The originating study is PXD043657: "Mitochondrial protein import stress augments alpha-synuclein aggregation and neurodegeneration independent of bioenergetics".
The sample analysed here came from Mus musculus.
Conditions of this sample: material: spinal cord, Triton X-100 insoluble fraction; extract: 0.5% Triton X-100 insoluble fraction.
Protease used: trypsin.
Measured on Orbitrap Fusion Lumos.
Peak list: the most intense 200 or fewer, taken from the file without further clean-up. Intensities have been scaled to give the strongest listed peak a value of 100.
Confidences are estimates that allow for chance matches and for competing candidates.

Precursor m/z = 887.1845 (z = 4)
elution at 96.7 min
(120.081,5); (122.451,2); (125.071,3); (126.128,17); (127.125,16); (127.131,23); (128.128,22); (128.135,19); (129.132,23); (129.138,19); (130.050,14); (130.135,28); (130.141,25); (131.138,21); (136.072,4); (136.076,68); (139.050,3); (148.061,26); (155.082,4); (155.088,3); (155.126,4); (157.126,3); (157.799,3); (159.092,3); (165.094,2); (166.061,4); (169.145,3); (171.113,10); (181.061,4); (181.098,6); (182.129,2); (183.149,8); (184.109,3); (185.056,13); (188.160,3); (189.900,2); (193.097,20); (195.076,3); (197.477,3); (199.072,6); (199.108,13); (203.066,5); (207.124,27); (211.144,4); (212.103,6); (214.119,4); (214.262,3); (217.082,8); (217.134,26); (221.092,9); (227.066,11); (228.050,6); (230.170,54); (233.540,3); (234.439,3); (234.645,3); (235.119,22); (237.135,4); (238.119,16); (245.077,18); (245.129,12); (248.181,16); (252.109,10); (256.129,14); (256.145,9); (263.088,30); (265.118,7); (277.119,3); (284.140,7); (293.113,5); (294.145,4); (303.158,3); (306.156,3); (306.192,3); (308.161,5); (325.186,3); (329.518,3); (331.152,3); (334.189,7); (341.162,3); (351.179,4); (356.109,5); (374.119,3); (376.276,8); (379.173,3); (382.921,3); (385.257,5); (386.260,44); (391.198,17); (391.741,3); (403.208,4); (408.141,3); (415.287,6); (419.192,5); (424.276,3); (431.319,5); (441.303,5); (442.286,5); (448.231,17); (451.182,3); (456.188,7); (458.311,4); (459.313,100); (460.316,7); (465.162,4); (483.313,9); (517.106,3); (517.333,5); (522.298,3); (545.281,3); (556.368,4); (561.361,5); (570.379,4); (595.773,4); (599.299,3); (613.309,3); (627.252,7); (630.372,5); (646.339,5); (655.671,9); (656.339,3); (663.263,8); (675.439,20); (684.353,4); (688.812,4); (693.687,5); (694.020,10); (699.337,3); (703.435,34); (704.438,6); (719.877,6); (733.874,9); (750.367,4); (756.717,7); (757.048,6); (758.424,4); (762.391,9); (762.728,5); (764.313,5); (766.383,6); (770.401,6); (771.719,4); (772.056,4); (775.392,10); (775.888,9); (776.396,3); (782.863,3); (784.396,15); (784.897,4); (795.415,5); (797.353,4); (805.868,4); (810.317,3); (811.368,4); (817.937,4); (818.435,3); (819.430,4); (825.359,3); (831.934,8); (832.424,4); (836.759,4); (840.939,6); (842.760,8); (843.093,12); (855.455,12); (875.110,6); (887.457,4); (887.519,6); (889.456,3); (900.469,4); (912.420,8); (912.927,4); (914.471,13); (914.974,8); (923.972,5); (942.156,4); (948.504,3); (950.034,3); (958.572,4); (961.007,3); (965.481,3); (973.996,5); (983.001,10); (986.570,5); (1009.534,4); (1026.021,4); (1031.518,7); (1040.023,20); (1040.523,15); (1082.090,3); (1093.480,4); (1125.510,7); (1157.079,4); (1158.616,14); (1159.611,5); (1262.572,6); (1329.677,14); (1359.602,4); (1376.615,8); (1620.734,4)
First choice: TK[TMT6plex]PFPWGDGNHTLFHNPHVNPLPTGYEDE (prob. 99%)
Mods: a TMT 6/10/11-plex tag on K2
Elemental formula: C160[13C]4H230N41[15N]O47
Theoretical neutral mass: 3544.7003 Da
Share of listed intensity explained: 70%
Bonds covered: 19 of 28
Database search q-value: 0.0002
Source protein: Cytochrome c oxidase subunit 6A1, mitochondrial (Cox6a1, P43024)
Residues: 83-111
Species: Mus musculus
Measured neutral mass: 3544.709 Da
Peak identities: {"120.081": "F immonium", "126.128": "reporter ion", "127.125": "reporter ion", "127.131": "reporter ion", "128.128": "reporter ion", "128.135": "reporter ion", "129.132": "reporter ion", "129.138": "reporter ion", "130.050": "y1-H2O", "130.135": "reporter ion", "130.141": "reporter ion", "131.138": "reporter ion", "136.076": "Y immonium", "148.061": "y1", "159.092": "W immonium", "171.113": "PT-CO internal", "181.098": "PT-H2O internal", "183.149": "PL-CO internal", "184.109": "NP-CO internal", "193.097": "GY-CO internal", "199.108": "PT internal", "207.124": "PH-CO internal", "211.144": "PL internal", "212.103": "NP internal", "214.119": "VN internal", "217.134": "PF-CO internal", "221.092": "GY internal", "230.170": "whole tag", "235.119": "PH internal", "237.135": "HV internal", "238.119": "PTG-H2O internal", "245.077": "y2-H2O", "245.129": "PF internal", "252.109": "NH internal", "256.129": "PTG internal", "256.145": "PW-CO internal", "263.088": "y2", "265.118": "YE-CO internal", "284.140": "PW internal", "293.113": "YE internal", "325.186": "NPL internal", "334.189": "PHV internal", "341.162": "PWG internal", "351.179": "HVN internal", "374.119": "y3-H2O", "391.741": "b5-H2O++", "408.141": "YED internal", "419.192": "PTGY internal", "431.319": "a2", "441.303": "b2-H2O", "442.286": "b2-NH3", "448.231": "NPHV internal", "451.182": "TGYE internal", "456.188": "PWGD internal", "459.313": "b2", "460.316": "b2 isotope", "465.162": "GYED internal", "522.298": "b7++", "545.281": "PHVNP internal", "556.368": "b3", "627.252": "PWGDGN internal", "655.671": "b15+++", "656.339": "b10-H2O++", "663.263": "PTGYED internal", "675.439": "a4", "693.687": "b16+++", "694.020": "b16+++ isotope", "703.435": "b4", "704.438": "b4 isotope", "733.874": "b11++", "771.719": "b18+++", "772.056": "b18+++ isotope", "775.392": "b12-H2O++", "775.888": "b12-H2O++ isotope", "776.396": "b12-H2O++ 2nd isotope", "784.396": "b12++", "784.897": "b12++ isotope", "810.317": "y7", "831.934": "b13-H2O++", "832.424": "b13-NH3++", "840.939": "b13++", "842.760": "b20+++", "843.093": "b20+++ isotope", "875.110": "b21+++", "914.471": "b14++", "914.974": "b14++ isotope", "958.572": "a6", "973.996": "b15-H2O++", "983.001": "b15++", "986.570": "b6", "1031.518": "b16-NH3++", "1040.023": "b16++", "1040.523": "b16++ isotope", "1157.079": "b18++", "1158.616": "b8", "1159.611": "b8 isotope", "1329.677": "b10"}